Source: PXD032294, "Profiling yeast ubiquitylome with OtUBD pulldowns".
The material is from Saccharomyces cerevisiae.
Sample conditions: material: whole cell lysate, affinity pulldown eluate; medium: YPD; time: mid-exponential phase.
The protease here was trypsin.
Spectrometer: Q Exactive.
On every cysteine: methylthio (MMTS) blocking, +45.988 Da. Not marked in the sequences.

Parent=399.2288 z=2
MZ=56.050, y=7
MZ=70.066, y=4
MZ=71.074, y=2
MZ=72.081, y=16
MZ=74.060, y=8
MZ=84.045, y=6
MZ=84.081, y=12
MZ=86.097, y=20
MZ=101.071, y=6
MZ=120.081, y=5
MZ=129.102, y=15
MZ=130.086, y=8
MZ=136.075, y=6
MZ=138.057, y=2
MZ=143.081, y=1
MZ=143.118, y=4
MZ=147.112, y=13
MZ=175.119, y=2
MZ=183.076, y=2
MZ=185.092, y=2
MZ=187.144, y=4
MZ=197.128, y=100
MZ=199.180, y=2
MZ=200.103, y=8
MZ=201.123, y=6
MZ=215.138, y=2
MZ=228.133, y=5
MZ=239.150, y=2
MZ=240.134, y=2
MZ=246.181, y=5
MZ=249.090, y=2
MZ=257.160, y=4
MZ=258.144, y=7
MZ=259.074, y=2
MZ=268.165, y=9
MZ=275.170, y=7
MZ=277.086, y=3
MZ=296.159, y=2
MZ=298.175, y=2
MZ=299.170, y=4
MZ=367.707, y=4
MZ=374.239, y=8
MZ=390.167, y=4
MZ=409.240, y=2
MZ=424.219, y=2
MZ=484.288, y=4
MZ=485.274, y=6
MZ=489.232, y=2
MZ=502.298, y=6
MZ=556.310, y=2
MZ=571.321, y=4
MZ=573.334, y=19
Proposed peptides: {"(-17.03)-QLAQLNK": 0.75, "(-17.03)-QIAQLNK": 0.20}
The sequence fits with Ile and with Leu.
Precursor neutral mass: 796.443 Da
Annotated peaks (first sequence):
a1	84.045
immonium K-NH3	84.081
immonium L/I	86.097
immonium Q	101.071
y1-H2O	129.102
y1-NH3	130.086
y1	147.112
a2	197.128
AQ internal	200.103
LN internal	228.133
a3	268.165
b3	296.159
y3	374.239
b4	424.219
y4-H2O	484.288
y4-NH3	485.274
y4	502.298
y5-NH3	556.310
y5	573.334